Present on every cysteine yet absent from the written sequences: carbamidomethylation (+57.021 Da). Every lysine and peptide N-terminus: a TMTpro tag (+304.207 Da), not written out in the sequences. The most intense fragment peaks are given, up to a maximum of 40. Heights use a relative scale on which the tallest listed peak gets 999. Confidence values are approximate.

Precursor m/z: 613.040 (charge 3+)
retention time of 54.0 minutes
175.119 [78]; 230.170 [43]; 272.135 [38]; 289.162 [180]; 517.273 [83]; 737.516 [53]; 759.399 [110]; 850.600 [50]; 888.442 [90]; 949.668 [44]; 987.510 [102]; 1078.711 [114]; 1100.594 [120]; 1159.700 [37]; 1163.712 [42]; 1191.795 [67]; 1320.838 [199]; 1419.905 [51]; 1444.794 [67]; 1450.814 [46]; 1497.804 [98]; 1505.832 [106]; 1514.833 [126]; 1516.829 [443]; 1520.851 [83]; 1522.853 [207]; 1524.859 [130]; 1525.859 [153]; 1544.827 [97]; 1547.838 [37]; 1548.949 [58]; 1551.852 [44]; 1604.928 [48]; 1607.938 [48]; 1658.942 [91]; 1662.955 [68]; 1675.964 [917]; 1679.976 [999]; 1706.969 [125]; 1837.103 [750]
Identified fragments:
1837.103 → parent
1320.838 → b6
289.162 → y2
1100.594 → y9
1078.711 → b4
759.399 → y6
987.510 → y8
888.442 → y7
517.273 → y4
175.119 → y1
1191.795 → b5
1548.949 → b8
737.516 → b1
1419.905 → b7
850.600 → b2
949.668 → b3
272.135 → y2-17
Plausible peptides:
1. KIVELEVENR [0.99]
Modifications: only the fixed ones | Bonds covered: 9 of 9 | Measured neutral mass: 1836.098 Da | Residues whose order the peaks leave open: none

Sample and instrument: Taxon: Rattus norvegicus. The sample: material: hippocampus; time: aged (70 weeks old at start); tmt mix: ethanol gavage and water gavage rats; fraction: 4. Enzymatic digestion was performed using trypsin. Instrument | Q Exactive HF.